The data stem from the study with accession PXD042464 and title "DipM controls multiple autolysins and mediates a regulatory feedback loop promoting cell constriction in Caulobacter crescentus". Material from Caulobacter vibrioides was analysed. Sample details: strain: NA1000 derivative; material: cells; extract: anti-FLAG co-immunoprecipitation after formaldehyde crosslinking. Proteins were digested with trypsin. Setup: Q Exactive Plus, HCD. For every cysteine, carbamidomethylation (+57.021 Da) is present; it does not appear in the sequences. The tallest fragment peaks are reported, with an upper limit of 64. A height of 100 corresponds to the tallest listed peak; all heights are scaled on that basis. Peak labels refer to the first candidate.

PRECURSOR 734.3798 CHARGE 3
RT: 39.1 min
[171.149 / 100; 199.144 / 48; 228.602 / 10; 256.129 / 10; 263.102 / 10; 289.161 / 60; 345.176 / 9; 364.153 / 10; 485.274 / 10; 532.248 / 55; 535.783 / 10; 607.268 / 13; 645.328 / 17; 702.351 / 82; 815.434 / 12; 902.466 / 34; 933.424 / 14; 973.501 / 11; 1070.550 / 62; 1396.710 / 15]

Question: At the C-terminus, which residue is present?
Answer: R, that is, arginine.

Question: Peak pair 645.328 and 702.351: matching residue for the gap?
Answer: Between the peaks lies a gap of 57.023, matching glycine (G), for which the residue mass is 57.021.

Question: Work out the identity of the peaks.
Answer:
y2 289.161
y5 532.248
y6 645.328
y7 702.351
y8 815.434
y10 973.501
y11 1070.550
y11++ 535.783
y14 1396.710
b2 199.144
b8 902.466
a2 171.149
int(PAS) 256.129
int(FD) 263.102
int(DTK) 345.176

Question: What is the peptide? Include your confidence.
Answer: VVFDTKDPQTPASLGLGADNR [very strong, 99%]

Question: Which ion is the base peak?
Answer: At m/z 171.149 the ion is a2, which denotes the first 2 residues (VV), charge 1+, minus CO.

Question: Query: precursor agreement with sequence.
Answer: Expected m/z 734.3781; deviation +2.3 ppm.